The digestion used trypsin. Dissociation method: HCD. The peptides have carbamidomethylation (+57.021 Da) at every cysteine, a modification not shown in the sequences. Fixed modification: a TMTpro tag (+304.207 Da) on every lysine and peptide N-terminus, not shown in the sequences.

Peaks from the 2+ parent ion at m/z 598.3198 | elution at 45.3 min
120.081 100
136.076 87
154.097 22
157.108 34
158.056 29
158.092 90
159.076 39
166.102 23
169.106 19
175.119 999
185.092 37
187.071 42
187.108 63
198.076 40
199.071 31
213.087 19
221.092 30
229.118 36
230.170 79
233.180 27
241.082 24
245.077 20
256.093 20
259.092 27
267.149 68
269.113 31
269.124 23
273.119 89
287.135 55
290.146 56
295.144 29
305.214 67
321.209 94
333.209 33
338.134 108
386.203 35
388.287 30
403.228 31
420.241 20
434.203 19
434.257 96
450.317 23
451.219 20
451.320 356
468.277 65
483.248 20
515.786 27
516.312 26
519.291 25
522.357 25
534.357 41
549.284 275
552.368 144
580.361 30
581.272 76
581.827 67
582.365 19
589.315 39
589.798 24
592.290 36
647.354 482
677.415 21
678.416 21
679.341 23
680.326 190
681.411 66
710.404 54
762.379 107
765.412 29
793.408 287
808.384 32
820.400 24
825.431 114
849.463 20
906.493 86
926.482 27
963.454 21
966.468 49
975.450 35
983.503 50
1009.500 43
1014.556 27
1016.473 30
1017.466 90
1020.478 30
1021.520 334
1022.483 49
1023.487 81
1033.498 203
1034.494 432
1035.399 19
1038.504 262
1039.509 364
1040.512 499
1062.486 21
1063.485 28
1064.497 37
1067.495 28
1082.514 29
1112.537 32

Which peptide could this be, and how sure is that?
EDMLIDR
Est. probability: 99%
Lower-ranked matches: none

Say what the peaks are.
157.108 y1-H2O; 158.092 y1-NH3; 175.119 y1; 273.119 y2-NH3; 290.146 y2; 305.214 whole tag; 386.203 y3-NH3; 403.228 y3; 434.257 b1; 516.312 y4; 549.284 b2; 589.315 parent-H2O^2; 647.354 y5; 680.326 b3; 762.379 y6; 765.412 a4; 793.408 b4; 906.493 b5; 1021.520 b6